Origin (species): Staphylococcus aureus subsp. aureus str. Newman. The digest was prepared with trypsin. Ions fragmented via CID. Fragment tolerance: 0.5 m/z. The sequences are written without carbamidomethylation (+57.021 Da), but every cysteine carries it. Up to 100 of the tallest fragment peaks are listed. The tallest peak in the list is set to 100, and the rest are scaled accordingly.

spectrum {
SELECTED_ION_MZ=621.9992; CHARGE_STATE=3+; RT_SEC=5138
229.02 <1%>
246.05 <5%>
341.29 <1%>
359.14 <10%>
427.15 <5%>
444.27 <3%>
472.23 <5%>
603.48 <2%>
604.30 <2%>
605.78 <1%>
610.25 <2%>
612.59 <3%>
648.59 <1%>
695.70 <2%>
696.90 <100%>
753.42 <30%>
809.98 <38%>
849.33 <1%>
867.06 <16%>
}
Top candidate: MNLIPTVIETTNR(+10.01)GER(+10.01) (90%)
Mods: a heavy SILAC label on R13 and a heavy SILAC label on R16
Theoretical neutral mass: 1862.9787 Da
Bonds covered: 4 of 15
Species: Staphylococcus aureus
Observed mass: 1862.976 Da
Residues the ladder does not order: P5-R16
Assigned peaks:
m/z 246.05: b2
m/z 359.14: b3
m/z 444.27: a4
m/z 472.23: b4
m/z 696.90: y12^2
m/z 753.42: y13^2
m/z 809.98: y14^2
m/z 867.06: y15^2